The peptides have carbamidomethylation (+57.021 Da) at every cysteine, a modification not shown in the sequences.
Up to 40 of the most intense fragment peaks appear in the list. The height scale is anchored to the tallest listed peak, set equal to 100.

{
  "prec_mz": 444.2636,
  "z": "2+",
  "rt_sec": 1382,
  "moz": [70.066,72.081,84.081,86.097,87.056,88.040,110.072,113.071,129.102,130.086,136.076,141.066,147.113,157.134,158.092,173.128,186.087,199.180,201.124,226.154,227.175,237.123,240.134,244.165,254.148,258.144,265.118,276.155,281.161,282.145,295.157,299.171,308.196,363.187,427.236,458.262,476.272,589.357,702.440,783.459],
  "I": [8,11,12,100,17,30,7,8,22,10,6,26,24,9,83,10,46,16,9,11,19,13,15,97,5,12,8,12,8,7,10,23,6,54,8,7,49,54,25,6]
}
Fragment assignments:
147.113: y1
276.155: y2
363.187: y3
476.272: y4
589.357: y5
702.440: y6
186.087: b2
299.171: b3
129.102: y1-H2O
130.086: y1-NH3
258.144: y2-H2O
458.262: y4-H2O
281.161: b3-H2O
282.145: b3-NH3
87.056: a1
158.092: a2
173.128: internal LS-CO
199.180: internal II-CO
201.124: internal LS
227.175: internal II
84.081: Imm-K-NH3
86.097: Imm-L/I
Potential peptides:
#1 NAIILSEK (99%)
PTMs: none
Molecular formula: C39H70N10O13
Theoretical neutral mass: 886.5124 Da
Precursor mass error: +0.3 ppm
Matched intensity: 69%
Backbone bonds with an ion: 6 of 7
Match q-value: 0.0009
Observed mass: 886.513 Da
Order not shown by the fragments: N1-A2

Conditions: Source species: Ursus arctos arctos. Sample conditions: material: blood plasma (EDTA); extract: 50K MWCO filter permeate. Cleaved with trypsin. Fragment spectra were generated by HCD and measured on Q Exactive HF.